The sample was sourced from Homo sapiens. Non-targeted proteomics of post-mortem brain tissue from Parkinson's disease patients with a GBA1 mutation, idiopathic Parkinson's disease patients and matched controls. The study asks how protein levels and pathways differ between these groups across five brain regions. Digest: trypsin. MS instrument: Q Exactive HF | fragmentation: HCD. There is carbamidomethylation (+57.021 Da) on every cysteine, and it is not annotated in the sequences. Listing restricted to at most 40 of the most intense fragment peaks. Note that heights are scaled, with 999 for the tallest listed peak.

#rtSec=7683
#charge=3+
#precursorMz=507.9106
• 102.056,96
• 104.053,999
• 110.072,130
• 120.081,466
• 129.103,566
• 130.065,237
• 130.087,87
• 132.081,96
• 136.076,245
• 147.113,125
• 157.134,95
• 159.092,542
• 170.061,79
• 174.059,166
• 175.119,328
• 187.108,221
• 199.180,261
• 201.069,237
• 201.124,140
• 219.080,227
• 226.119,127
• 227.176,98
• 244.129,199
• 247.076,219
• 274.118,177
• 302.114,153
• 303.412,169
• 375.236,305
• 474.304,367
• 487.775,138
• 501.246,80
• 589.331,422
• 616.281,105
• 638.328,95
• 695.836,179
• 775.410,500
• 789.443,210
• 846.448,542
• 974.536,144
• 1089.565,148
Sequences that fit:
  MDWDKAWDVTVR	99%
Modified residues: none | Mass error: +1.2 ppm | Cleavages seen: 10 of 11 | Protein match: Glycogen phosphorylase, muscle form (PYGM, P11217) | Neutral mass: 1520.710 Da | Order not fixed by the main ion series: T10-V11
Assignments: 104.053 -> Imm-M | 159.092 -> Imm-W | 846.448 -> y7 | 775.410 -> y6 | 589.331 -> y5 | 474.304 -> y4 | 175.119 -> y1 | 375.236 -> y3 | 219.080 -> a2 | 247.076 -> b2 | 244.129 -> internal DK | 695.836 -> y11 2+ | 274.118 -> internal DW-CO | 302.114 -> internal DW | 1089.565 -> y9 | 974.536 -> y8 | 201.124 -> internal VT | 487.775 -> y8 2+ | 638.328 -> y10 2+ | 501.246 -> internal WDKA